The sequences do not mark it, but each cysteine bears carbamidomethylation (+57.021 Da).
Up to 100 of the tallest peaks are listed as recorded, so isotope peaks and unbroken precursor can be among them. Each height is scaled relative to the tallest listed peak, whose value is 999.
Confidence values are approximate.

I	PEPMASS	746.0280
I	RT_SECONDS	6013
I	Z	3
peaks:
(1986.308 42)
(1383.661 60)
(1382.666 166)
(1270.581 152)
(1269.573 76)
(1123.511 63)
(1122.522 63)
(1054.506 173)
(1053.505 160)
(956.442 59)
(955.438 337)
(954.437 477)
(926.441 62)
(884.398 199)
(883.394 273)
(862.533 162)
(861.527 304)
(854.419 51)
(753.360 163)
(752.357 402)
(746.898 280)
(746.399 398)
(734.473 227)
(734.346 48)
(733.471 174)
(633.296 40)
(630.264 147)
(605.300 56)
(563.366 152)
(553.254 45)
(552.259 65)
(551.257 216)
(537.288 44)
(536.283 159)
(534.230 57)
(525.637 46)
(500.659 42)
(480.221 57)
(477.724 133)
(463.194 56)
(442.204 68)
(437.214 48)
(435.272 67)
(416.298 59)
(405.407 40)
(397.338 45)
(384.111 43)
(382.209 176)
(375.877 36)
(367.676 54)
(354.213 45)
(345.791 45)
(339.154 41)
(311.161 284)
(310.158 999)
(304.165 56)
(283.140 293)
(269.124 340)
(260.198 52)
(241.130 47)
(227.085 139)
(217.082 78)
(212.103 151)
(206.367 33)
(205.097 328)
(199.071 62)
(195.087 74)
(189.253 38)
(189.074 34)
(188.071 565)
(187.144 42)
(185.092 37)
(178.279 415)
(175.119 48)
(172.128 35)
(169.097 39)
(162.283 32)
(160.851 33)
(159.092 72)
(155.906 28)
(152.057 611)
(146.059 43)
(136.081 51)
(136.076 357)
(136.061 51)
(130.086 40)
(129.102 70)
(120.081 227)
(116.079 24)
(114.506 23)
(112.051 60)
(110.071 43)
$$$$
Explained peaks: 110.071 [Imm-H]; 159.092 [Imm-W]; 195.087 [b2+]; 205.097 [y1+]; 269.124 [int PGN]; 283.140 [int PNA]; 304.165 [y2+]; 367.676 [b7-H2O++]; 382.209 [int LPGN]; 437.214 [b4+]; 442.204 [b8++]; 477.724 [b9++]; 480.221 [int PGNPN]; 536.283 [b5+]; 537.288 [b5+ M+1]; 551.257 [int PGNPNA]; 552.259 [int PGNPNA M+1]; 605.300 [b6-H2O+]; 734.346 [b7-H2O+]; 752.357 [b7+]; 753.360 [b7+ M+1]; 854.419 [y8+]; 883.394 [b8+]; 884.398 [b8+ M+1]; 926.441 [a9+]; 954.437 [b9+]; 955.438 [b9+ M+1]; 956.442 [b9+ M+2]; 1053.505 [b10+]; 1054.506 [b10+ M+1]; 1122.522 [b11-H2O+]; 1269.573 [b12+]; 1382.666 [b13+]; 1383.661 [b13+ M+1]
Rank 1: HGLEVSEMAVSELPGNPNAVW
Posterior probability: 0.99
Close rivals: nothing close
Modifications: none | Calculated mass: 2235.0630 Da | Mass error: -0.4 ppm | Matched intensity: 40% | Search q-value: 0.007 | From protein: Splicing factor 3B subunit 3 (Sf3b3, Q921M3) | Protein positions: 440-460 | Taxon: Mus musculus | Order not fixed by the main ion series: H1-G2, L3-E4, S6-E7, S11-E12, P14-A19

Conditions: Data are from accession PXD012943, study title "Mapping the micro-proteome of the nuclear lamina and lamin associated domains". The specimen is from Mus musculus. The protein sample was treated with trypsin for digestion. MS2 spectra: HCD, acquired on LTQ Orbitrap.